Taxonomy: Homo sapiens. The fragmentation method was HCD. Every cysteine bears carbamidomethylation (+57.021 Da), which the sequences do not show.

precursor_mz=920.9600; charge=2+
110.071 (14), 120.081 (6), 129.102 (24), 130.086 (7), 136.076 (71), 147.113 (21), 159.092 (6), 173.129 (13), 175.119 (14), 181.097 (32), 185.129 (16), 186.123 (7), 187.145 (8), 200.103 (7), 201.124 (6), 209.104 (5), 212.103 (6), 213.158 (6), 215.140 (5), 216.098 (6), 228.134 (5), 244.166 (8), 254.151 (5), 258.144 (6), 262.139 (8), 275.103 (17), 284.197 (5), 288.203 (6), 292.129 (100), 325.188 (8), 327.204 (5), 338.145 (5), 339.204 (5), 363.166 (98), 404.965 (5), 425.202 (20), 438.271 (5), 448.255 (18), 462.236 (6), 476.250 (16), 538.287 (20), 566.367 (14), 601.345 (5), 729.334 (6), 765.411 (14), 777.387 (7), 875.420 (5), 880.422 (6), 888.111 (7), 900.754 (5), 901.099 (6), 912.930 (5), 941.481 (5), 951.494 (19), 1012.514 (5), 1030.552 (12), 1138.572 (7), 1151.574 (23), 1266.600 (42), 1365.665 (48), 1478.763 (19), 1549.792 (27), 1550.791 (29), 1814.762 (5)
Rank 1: YQAIVDAEWNILYDK
Probability: 99%
Lower-ranked matches: none
PTMs: none; Molecular formula: C86H125N19O26; Calculated mass: 1839.9043 Da; Explained intensity: 71%; Bonds covered: 11 of 14; Protein: T-complex protein 1 subunit eta (CCT7, Q99832); Species: Homo sapiens; Observed mass: 1839.905 Da
Matched peaks: 147.113 is y1, 262.139 is y2, 425.202 is y3, 538.287 is y4, 765.411 is y6, 951.494 is y7, 1151.574 is y9, 1266.600 is y10, 1365.665 is y11, 1478.763 is y12, 1549.792 is y13, 292.129 is b2, 363.166 is b3, 476.250 is b4, 129.102 is y1-18, 130.086 is y1-17, 275.103 is b2-17, 448.255 is a4, 185.129 is AI internal, 200.103 is QA internal, 213.158 is IV internal, 228.134 is NI internal, 284.197 is AIV internal, 136.076 is immonium Y, 159.092 is immonium W, 1550.791 is y13 13C